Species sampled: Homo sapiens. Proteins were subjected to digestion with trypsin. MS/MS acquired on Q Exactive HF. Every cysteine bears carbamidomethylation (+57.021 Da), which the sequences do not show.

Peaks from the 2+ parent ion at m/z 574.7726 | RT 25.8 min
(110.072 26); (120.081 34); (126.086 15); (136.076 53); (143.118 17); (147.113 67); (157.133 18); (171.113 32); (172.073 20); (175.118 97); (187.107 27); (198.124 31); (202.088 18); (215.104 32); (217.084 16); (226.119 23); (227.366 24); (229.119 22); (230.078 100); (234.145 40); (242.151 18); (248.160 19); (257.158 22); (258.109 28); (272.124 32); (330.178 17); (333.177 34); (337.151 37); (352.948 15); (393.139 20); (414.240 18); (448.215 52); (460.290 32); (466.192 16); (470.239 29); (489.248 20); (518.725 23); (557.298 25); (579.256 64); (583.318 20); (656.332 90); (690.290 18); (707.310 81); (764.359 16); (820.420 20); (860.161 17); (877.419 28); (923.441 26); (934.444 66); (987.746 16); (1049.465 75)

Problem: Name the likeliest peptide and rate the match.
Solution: VDGGLQMGSER
Reliability: 0.99

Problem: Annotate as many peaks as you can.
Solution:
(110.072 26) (?); (120.081 34) (?); (126.086 15) (?); (136.076 53) (?); (143.118 17) (?); (147.113 67) (?); (157.133 18) (?); (171.113 32) (?); (172.073 20) (?); (175.118 97) (y1); (187.107 27) (a2); (198.124 31) (?); (202.088 18) (?); (215.104 32) (b2); (217.084 16) (?); (226.119 23) (?); (227.366 24) (?); (229.119 22) (?); (230.078 100) (internal-DGG); (234.145 40) (?); (242.151 18) (?); (248.160 19) (?); (257.158 22) (?); (258.109 28) (?); (272.124 32) (b3); (330.178 17) (?); (333.177 34) (?); (337.151 37) (?); (352.948 15) (?); (393.139 20) (?); (414.240 18) (?); (448.215 52) (y4); (460.290 32) (?); (466.192 16) (?); (470.239 29) (?); (489.248 20) (?); (518.725 23) (?); (557.298 25) (?); (579.256 64) (y5); (583.318 20) (?); (656.332 90) (?); (690.290 18) (y6-NH3); (707.310 81) (y6); (764.359 16) (?); (820.420 20) (?); (860.161 17) (?); (877.419 28) (y8); (923.441 26) (?); (934.444 66) (y9); (987.746 16) (?); (1049.465 75) (y10)